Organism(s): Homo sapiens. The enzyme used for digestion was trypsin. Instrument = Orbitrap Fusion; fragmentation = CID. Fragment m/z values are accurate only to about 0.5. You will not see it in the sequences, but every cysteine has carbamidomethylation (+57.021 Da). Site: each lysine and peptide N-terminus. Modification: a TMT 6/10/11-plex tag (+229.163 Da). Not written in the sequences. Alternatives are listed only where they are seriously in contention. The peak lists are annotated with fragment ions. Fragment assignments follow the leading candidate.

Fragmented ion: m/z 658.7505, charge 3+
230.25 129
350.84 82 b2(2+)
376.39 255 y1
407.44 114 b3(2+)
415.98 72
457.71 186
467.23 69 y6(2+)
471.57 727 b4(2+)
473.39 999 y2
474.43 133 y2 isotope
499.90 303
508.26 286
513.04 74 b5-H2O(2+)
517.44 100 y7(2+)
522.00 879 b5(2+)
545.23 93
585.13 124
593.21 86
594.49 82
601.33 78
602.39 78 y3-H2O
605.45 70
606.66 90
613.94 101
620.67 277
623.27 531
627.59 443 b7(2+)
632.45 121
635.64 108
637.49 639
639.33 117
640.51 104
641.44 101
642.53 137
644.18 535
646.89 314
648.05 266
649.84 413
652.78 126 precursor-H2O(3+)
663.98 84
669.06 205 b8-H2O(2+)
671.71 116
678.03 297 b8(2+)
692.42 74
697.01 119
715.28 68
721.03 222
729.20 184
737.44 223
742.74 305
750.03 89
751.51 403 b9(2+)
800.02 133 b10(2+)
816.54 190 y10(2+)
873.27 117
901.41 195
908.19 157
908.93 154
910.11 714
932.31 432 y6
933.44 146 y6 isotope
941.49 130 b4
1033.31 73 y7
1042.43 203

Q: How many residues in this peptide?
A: 11 residues in total.

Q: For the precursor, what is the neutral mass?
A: It comes to 1973.230 Da, via (m/z − 1.00728) × 3.

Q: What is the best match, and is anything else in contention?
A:
#1 IKLQTPNTFPK	0.99

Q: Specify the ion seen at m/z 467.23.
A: m/z 467.23 is assigned as y6(2+), that is, the last 6 residues (PNTFPK), charge 2+.

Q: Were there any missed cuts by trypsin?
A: The count is 1, after K2.

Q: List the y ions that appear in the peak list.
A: y1, y2, y6, y7 and y10.

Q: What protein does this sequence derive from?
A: Nucleolar and coiled-body phosphoprotein 1 (NOLC1, Q14978), residues 603 to 613.